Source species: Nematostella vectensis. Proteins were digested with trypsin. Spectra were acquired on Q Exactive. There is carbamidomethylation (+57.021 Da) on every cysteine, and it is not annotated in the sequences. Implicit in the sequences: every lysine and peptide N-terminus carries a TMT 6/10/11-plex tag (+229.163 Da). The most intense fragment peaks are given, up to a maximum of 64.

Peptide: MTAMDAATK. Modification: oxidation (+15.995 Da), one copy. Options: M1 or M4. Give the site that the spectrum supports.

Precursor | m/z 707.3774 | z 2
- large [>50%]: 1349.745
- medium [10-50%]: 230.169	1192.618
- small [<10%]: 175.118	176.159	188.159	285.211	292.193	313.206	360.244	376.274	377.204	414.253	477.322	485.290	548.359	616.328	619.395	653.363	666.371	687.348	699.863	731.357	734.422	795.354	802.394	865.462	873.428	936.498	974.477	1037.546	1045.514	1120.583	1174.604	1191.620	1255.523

The modified residue is M1: M(ox)TAMDAATK. Ion evidence (y6 at 865.462, y7 at 936.498 and y8 at 1037.546) fits M1, not M4.

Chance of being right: 99%
Annotated peaks:
376.274	y1
477.322	y2
548.359	y3
619.395	y4
734.422	y5
865.462	y6
936.498	y7
1037.546	y8
377.204	b1
795.354	b5
414.253	b2-CH4SO
485.290	b3-CH4SO
616.328	b4-CH4SO
731.357	b5-CH4SO
802.394	b6-CH4SO
873.428	b7-CH4SO
974.477	b8-CH4SO
230.169	intact tag